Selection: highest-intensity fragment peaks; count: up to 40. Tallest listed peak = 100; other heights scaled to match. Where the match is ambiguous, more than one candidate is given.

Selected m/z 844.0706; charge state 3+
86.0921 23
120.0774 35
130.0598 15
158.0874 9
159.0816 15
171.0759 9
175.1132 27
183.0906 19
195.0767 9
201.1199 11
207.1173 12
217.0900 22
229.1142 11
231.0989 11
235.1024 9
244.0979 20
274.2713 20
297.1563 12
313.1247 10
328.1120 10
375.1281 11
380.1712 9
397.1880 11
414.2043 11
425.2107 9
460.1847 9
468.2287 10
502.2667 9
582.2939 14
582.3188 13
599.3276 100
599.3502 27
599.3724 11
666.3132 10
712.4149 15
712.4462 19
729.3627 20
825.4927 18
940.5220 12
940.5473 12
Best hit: GWSFFSEEMNEFVDLLPAQQR
Match confidence: 90%
Chemical formula: C115H164N28O35S
Monoisotopic mass: 2529.1635 Da
Mass error: +10.5 ppm
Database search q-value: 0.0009
Protein: Glucose-1-phosphate adenylyltransferase (glgC, A6TF49)
Position in protein: 87-107
Species: Klebsiella pneumoniae
Neutral mass: 2529.190 Da
Order not fixed by the main ion series: G1-V13, A18-R21
Peaks accounted for: y4 (502.2667) | y5 (599.3276) | y6 (712.4149) | y7 (825.4927) | y8 (940.5220) | y3-17 (414.2043) | y5-17 (582.2939) | b3-18 (313.1247) | internal PAQ (297.1563)

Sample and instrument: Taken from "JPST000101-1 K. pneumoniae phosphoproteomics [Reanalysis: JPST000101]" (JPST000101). In terms of species, the sample is from Klebsiella pneumoniae. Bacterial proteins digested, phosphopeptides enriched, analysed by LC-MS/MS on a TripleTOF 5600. Sample conditions: extract: phosphopeptide enrichment. Enzyme used for proteolysis: trypsin. Acquired on TripleTOF 5600.